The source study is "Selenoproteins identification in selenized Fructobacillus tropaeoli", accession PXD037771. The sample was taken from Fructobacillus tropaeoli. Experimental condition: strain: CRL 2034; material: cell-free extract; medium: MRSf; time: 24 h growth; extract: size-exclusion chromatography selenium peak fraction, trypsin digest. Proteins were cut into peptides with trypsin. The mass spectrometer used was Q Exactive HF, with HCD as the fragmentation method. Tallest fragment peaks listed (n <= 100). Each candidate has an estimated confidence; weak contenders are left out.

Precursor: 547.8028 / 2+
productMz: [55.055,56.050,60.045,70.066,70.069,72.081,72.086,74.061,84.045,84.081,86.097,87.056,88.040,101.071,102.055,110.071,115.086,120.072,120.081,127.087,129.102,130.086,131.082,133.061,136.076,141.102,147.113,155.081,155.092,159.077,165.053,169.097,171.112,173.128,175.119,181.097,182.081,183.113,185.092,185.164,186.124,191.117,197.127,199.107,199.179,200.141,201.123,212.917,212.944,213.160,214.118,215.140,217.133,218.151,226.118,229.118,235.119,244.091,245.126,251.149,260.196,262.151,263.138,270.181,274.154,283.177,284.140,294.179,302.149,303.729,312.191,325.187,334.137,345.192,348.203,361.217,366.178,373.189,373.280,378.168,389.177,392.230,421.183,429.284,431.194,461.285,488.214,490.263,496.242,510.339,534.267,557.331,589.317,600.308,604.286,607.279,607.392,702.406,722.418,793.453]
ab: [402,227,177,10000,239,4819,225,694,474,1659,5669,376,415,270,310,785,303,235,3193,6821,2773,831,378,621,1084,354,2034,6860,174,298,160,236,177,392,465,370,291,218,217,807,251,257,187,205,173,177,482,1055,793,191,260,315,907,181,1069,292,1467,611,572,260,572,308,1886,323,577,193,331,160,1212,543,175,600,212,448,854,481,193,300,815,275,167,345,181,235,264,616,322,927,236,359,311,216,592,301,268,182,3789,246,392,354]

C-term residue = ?
Lysine [K].

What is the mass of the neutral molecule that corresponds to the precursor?
1093.591 Da. Working: subtract the proton mass 1.00728 from the m/z, then multiply by 2.

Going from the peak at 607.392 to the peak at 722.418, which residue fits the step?
The step is 115.026; aspartate (D) has residue mass 115.027 and matches it.

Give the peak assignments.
[(147.113, "y1"), (260.196, "y2"), (373.280, "y3"), (510.339, "y4"), (607.392, "y5"), (722.418, "y6"), (793.453, "y7"), (155.081, "b2"), (302.149, "b3"), (373.189, "b4"), (488.214, "b5"), (129.102, "y1-18"), (130.086, "y1-17"), (284.140, "b3-18"), (127.087, "a2"), (274.154, "a3"), (345.192, "a4"), (217.133, "int PF-28"), (235.119, "int PH"), (245.126, "int PF"), (251.149, "int HL"), (334.137, "int FAD"), (348.203, "int PHL"), (421.183, "int ADPH"), (431.194, "int PFAD"), (461.285, "int PHLL"), (70.066, "immonium P"), (84.081, "immonium K-17"), (86.097, "immonium L/I"), (88.040, "immonium D"), (110.071, "immonium H"), (120.081, "immonium F")]

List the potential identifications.
1. GPFADPHLLK	0.99

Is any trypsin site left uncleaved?
None.

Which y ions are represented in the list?
y1, y2, y3, y4, y5, y6 and y7.

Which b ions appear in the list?
b2, b3, b4 and b5.